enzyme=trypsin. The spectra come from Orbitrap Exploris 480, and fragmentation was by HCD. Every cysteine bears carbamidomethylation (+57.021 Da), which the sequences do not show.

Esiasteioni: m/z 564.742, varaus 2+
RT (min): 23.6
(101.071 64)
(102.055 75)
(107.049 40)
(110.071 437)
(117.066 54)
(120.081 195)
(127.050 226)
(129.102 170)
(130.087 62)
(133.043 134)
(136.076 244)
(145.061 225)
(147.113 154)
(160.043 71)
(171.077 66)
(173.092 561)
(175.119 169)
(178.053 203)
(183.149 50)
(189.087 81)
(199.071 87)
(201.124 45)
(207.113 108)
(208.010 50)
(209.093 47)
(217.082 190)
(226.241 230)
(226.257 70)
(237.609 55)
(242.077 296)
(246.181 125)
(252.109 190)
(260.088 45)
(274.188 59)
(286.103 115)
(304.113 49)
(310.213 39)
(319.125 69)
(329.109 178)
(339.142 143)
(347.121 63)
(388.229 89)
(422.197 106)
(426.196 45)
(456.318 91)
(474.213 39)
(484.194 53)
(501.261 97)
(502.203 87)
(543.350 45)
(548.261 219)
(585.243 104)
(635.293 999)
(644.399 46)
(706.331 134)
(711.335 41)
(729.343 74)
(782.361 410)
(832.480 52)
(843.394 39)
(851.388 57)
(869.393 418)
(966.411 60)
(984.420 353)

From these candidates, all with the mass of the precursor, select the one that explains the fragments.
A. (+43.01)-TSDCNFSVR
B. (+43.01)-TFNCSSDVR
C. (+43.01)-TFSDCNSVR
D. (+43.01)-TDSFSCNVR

D = (+43.01)-TDSFSCNVR. Totals of matched b and y ions: 6 for A, 4 for B, 5 for C and 11 for D.

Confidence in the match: 0.85
Annotated peaks: a1+ at 117.066 | imm(F) at 120.081 | imm(C(cam)) at 133.043 | b1+ at 145.061 | y1+ at 175.119 | b2-H2O+ at 242.077 | b2+ at 260.088 | y2+ at 274.188 | a3+ at 319.125 | b3-H2O+ at 329.109 | b3+ at 347.121 | y3+ at 388.229 | y7-H2O++ at 426.196 | y4+ at 548.261 | y5+ at 635.293 | y6+ at 782.361 | y7-H2O+ at 851.388 | y7+ at 869.393 | y8-H2O+ at 966.411 | y8+ at 984.420